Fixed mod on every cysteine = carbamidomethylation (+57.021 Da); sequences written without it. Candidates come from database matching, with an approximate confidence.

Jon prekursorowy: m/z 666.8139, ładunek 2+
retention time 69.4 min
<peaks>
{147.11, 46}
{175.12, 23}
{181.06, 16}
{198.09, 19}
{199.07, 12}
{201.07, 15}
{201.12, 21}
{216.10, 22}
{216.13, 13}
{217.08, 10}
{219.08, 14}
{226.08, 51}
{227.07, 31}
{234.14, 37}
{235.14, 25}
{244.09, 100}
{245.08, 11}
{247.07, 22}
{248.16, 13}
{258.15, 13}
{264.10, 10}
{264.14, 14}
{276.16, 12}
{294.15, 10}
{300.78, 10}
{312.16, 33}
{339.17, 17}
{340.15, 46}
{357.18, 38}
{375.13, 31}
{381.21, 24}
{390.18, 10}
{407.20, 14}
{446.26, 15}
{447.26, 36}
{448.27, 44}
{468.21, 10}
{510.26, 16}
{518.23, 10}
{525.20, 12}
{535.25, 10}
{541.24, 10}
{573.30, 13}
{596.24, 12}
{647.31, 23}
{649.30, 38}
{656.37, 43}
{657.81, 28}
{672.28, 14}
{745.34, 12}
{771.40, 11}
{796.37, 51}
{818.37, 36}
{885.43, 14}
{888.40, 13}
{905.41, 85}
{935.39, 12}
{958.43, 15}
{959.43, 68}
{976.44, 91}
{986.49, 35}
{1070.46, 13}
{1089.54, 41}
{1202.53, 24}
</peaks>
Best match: QDIASGNHEFSK, firm
Formula: C56H85N17O21
Precursor error: +2.0 ppm
Explained intensity: 52%
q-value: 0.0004
Protein match: NADH-ubiquinone oxidoreductase 75 kDa subunit, mitochondrial (Ndufs1, Q66HF1)
Position in protein: 453-464
Order taken from the database: Q1-D2, G6-N7
Peak labels:
y1	147.11
a2	216.10
y2-18	216.13
b2-18	226.08
b2-17	227.07
y2	234.14
b2	244.09
b3-18	339.17
b3-17	340.15
b3	357.18
y3	381.21
y4	510.26
b10-18^2	541.24
y5	647.31
precursor-18^2	657.81
y7	818.37
y8	905.41
b9-17	935.39
y9-18	958.43
y9-17	959.43
y9	976.44
y10	1089.54

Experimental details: Sample: Rattus norvegicus. The study asks how long-term dietary disulfiram changes the liver proteome in relation to its anti-obesity effects. Male Sprague-Dawley rats were fed standard diet alone or supplemented with a low or high dose of disulfiram for 12 weeks (8 per group). Livers were analysed by label-free proteomics. The sample: strain: Sprague-Dawley; material: liver; treatment: none (standard diet alone); dose: 0 mg/kg body weight; medium: standard diet; time: 12 weeks. The peptides come from proteins digested with trypsin. Fragmentation was carried out by HCD, with Q Exactive as the instrument.